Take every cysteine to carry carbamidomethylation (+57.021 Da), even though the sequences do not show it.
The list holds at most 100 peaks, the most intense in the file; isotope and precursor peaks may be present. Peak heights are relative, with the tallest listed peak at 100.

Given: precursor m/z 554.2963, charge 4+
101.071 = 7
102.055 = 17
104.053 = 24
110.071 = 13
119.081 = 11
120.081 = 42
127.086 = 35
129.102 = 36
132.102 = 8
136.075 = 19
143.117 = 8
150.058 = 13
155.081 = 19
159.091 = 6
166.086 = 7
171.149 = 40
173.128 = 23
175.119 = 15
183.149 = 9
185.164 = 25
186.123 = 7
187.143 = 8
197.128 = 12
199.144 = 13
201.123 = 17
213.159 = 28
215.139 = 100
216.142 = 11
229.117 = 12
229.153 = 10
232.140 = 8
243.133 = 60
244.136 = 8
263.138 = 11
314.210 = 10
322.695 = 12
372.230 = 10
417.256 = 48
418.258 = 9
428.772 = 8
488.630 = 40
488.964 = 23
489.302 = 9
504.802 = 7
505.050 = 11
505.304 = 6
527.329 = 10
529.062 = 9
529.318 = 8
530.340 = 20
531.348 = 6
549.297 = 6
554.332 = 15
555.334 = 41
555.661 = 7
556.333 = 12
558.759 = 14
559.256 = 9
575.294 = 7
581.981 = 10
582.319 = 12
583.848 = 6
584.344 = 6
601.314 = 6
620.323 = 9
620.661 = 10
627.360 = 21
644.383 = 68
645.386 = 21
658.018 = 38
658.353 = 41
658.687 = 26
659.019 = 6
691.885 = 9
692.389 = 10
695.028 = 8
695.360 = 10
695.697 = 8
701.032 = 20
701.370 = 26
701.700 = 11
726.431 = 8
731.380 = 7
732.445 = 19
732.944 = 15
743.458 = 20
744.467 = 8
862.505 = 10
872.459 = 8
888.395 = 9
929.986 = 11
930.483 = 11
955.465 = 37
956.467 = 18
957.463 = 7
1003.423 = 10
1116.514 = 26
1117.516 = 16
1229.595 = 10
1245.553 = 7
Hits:
  IELDGDRLTTEDLVNLGKGR	99%
Modified residues: none; Chemical formula: C93H160N28O34; Error: -4.1 ppm; Share of listed intensity explained: 42%; Protein match: Histidine ammonia-lyase (HAL, P42357); Protein's organism: Homo sapiens
Fragment ions: 102.055 imm. E, 175.119 y1, 215.139 a2, 216.142 a2 isotope, 232.140 y2, 243.133 b2, 244.136 b2 isotope, 322.695 y6^2, 372.230 y7^2, 417.256 y4, 418.258 y4 isotope, 428.772 y8^2, 530.340 y5, 531.348 y5 isotope, 581.981 y16^3, 582.319 y16^3 isotope, 620.323 y17^3, 620.661 y17^3 isotope, 627.360 y6-17, 644.383 y6, 645.386 y6 isotope, 658.018 y18^3, 658.353 y18^3 isotope, 658.687 y18^3 2nd isotope, 659.019 y18^3 3rd isotope, 701.032 y19^3, 701.370 y19^3 isotope, 701.700 y19^3 2nd isotope, 726.431 y7-17, 743.458 y7, 744.467 y7 isotope, 929.986 y17^2, 930.483 y17^2 isotope

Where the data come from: Taxon: Homo sapiens. Dissociation method: HCD.